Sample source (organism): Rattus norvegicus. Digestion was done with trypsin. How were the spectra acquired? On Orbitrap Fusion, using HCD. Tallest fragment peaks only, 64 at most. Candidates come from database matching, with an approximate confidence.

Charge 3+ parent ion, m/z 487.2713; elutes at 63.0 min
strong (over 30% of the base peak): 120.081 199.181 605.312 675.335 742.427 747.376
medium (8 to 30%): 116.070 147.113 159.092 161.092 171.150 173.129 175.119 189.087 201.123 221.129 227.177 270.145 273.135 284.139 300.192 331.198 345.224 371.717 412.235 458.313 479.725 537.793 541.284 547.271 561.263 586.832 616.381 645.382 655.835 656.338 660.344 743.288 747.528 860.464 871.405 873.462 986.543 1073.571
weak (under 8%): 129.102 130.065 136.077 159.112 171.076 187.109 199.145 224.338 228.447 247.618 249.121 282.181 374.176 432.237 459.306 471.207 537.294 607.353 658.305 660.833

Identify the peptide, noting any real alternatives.
TSVVSLMPWKPSK (confident, 99%)

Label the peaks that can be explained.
{"147.113": "y1", "331.198": "y3", "742.427": "y6", "371.717": "y6++", "873.462": "y7", "986.543": "y8", "537.294": "y9++", "586.832": "y10++", "189.087": "b2", "129.102": "y1-H2O", "171.076": "b2-H2O", "270.145": "b3-H2O", "161.092": "a2", "282.181": "internal-VSL-H2O", "300.192": "internal-VSL", "412.235": "internal-PWK", "159.092": "imm(W)"}

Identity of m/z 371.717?
m/z 371.717: y6++, the last 6 residues (PWKPSK), charge 2+.

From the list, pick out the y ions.
y1, y3, y6, y7, y8, y9 and y10.

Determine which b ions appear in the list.
b2.

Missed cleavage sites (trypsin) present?
Zero.